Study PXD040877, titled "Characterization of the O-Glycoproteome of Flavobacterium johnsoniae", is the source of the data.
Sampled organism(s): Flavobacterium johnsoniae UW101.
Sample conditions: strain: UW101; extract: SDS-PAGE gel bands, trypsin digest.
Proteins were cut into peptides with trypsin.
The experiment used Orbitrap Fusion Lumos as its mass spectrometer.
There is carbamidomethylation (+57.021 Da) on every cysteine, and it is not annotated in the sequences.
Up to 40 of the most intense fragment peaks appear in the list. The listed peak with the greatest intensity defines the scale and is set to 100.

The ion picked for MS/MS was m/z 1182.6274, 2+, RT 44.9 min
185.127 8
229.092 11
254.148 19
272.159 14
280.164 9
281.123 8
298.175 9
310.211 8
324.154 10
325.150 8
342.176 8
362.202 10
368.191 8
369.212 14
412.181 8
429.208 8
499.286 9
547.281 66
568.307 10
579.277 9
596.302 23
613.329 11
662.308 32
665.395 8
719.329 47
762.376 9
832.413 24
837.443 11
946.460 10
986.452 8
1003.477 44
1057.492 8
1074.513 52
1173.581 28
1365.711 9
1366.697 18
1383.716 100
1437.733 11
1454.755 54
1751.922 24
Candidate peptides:
1. LASLNNPSIAPIVAGNLGN(+0.98)GQNTK (confidence 0.99)
Modifications: deamidation on N19 | Error: -1.8 ppm | Cleavages seen: 15 of 23 | Protein: SusC-like TonB-dependent receptor (Fjoh_3525, A5FE36) | Protein's organism: Flavobacterium johnsoniae | Measured neutral mass: 2363.240 Da | Residues whose order the peaks leave open: L1-A2, L4-N5, P7-I9, P11-I12, G20-Q21, N22-K24
Fragment matches:
362.20  y3
547.28  y5
662.31  y6
719.33  y7
832.41  y8
946.46  y9
1003.48  y10
1074.51  y11
1173.58  y12
1383.72  y14
1454.76  y15
1751.92  y18
185.13  b2
272.16  b3
499.29  b5
613.33  b6
986.45  y10-NH3
1057.49  y11-NH3
1365.71  y14-H2O
1366.70  y14-NH3
1437.73  y15-NH3
254.15  b3-H2O
596.30  b6-NH3
229.09  NN internal
280.16  PSI-H2O internal
298.18  PSI internal
310.21  PIV internal
342.18  LNN internal
369.21  PSIA internal
429.21  SLNN internal